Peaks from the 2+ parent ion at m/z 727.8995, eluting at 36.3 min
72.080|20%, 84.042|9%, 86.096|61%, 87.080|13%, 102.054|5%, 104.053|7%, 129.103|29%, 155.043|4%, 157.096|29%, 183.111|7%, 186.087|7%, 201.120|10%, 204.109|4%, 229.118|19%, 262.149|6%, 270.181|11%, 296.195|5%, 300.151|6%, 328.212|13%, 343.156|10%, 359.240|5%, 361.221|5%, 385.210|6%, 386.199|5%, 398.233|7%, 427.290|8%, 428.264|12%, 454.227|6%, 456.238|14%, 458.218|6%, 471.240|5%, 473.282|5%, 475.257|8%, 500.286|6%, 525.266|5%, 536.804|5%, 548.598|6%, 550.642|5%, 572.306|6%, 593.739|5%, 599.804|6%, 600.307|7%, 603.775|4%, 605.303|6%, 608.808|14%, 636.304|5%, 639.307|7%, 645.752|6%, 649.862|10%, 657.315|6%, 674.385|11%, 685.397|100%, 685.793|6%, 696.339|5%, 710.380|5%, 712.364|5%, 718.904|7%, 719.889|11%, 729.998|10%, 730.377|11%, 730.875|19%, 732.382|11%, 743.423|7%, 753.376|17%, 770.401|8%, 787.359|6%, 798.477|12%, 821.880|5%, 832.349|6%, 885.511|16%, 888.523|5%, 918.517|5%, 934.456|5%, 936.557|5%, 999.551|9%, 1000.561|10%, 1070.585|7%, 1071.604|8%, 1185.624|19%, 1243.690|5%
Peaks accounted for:
72.080 V immonium
86.096 L/I immonium
129.103 a2
157.096 b2
186.087 AN internal
229.118 ID internal
262.149 y2
270.181 b3
361.221 y3
385.210 b4
386.199 ANSL internal
456.238 b5
475.257 y4
500.286 y9 2+
639.307 b7-H2O
649.862 y12 2+
657.315 b7
685.397 y6
718.904 precursor-H2O 2+
753.376 b8-NH3
770.401 b8
798.477 y7
885.511 y8
999.551 y9
1000.561 y9 iso1
1070.585 y10
1185.624 y11
Call: GVIDANSLPLNVSR [very strong]
Chemical formula: C62H107N19O21; Calculated mass: 1453.7889 Da; Backbone bonds with an ion: 10 of 13; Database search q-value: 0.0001; Protein's organism: Methylotuvimicrobium alcaliphilum; Precursor neutral mass: 1453.784 Da

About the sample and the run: Species: Methylotuvimicrobium alcaliphilum 20Z. Recorded for this sample: material: cells; medium: Pi medium with methane. Protein cleavage by trypsin. MS/MS acquired on 6550 iFunnel Q-TOF LC/MS.